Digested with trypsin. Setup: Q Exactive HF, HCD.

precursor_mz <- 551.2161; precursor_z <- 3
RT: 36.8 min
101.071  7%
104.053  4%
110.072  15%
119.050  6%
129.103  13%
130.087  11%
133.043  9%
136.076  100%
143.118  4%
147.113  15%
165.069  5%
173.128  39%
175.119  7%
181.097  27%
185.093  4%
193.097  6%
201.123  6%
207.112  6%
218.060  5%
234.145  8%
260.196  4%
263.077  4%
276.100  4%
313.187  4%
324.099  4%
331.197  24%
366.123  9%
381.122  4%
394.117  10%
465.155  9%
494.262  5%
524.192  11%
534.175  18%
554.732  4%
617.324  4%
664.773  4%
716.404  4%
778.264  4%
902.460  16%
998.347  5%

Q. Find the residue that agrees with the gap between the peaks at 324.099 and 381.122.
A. Here the gap is 57.023, a match for glycine (G) with its residue mass of 57.021.

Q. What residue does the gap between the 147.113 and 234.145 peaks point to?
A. Gap: 87.032 | Match: serine (S) | Residue mass: 87.032

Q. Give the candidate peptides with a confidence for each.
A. YC[Carbamidomethyl]GYC[Carbamidomethyl]GHEMYPSK (99%)

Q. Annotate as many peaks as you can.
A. 147.113 y1; 234.145 y2; 331.197 y3; 494.262 y4; 554.732 y9^2+; 664.773 y11^2+; 324.099 b2; 381.122 b3; 129.103 y1-18; 130.087 y1-17; 313.187 y3-18; 185.093 int. PS; 218.060 int. C[Carbamidomethyl]G; 104.053 imm M; 110.072 imm H; 133.043 imm C(cam); 136.076 imm Y

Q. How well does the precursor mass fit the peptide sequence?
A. Expected m/z 551.2161; deviation 0.0 ppm.

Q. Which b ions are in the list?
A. b2 and b3.